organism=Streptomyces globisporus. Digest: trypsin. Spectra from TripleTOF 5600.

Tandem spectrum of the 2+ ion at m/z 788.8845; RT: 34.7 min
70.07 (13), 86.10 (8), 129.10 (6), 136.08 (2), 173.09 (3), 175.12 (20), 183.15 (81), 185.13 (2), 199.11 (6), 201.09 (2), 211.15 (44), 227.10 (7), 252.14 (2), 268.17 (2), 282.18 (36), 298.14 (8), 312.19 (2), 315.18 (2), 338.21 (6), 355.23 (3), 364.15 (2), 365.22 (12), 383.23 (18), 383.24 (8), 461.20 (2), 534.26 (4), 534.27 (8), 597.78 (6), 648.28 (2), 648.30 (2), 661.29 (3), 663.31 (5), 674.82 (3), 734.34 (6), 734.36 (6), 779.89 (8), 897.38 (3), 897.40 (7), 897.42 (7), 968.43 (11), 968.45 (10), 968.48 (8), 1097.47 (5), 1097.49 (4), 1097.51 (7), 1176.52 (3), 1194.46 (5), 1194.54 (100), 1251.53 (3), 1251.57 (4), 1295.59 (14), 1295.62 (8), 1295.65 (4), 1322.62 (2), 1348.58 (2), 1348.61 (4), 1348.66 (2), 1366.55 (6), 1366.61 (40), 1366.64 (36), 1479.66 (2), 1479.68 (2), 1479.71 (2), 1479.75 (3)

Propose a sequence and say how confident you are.
1) PIATPEAYAEMLDR (confident)

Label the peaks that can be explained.
70.07: imm(P), 86.10: imm(L/I), 136.08: imm(Y), 173.09: int(AT), 175.12: y1, 183.15: a2, 199.11: int(TP), 201.09: int(EA), 211.15: b2, 227.10: int(PE), 282.18: b3, 298.14: int(PEA), 355.23: a4, 364.15: int(EAY), 365.22: b4-H2O, 383.23: b4, 461.20: int(PEAY), 534.27: y4, 597.78: y10(2+), 648.30: y11(2+), 661.29: int(PEAYAE), 663.31: y5, 674.82: y12-H2O(2+), 734.36: y6, 779.89: parent-H2O(2+), 897.40: y7, 968.45: y8, 1097.49: y9, 1176.52: y10-H2O, 1194.54: y10, 1295.59: y11, 1348.61: y12-H2O, 1366.64: y12, 1479.71: y13

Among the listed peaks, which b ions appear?
b2, b3 and b4.